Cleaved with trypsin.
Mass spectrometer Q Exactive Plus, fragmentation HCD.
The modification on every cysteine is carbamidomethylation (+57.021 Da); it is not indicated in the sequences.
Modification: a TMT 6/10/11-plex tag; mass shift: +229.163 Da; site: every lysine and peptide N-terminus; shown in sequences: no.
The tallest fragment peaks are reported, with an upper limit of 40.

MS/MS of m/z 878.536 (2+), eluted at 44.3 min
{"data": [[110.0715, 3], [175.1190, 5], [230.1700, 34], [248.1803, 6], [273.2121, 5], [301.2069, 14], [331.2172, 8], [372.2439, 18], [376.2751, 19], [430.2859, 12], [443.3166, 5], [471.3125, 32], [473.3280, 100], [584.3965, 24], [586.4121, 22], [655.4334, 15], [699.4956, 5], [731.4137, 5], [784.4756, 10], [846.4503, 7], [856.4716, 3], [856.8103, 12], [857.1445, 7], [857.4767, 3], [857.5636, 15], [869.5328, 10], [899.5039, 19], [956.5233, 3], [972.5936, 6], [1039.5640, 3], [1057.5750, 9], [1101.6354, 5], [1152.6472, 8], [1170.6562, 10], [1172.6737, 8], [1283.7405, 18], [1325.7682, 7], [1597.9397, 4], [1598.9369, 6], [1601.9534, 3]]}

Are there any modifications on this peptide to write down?
No reportable modification.

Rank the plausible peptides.
AAVLAEDGTILPK - very strong

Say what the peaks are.
230.17 cleaved tag
273.21 a1
301.21 b1
372.24 b2
376.28 y1
443.32 a3
471.31 b3
473.33 y2
584.40 b4
586.41 y3
655.43 b5
699.50 y4
784.48 b6
857.56 y6
869.53 precursor-H2O 2+
899.50 b7
956.52 b8
972.59 y7
1039.56 b9-H2O
1057.58 b9
1101.64 y8
1152.65 b10-H2O
1170.66 b10
1172.67 y9
1283.74 b11

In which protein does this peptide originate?
HAMP domain-containing protein (DQK91_13425, A0A6P1ZG45), residues 348 to 360.

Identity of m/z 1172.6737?
Ion y9 is the peak at m/z 1172.6737: the last 9 residues (AEDGTILPK), charge 1+.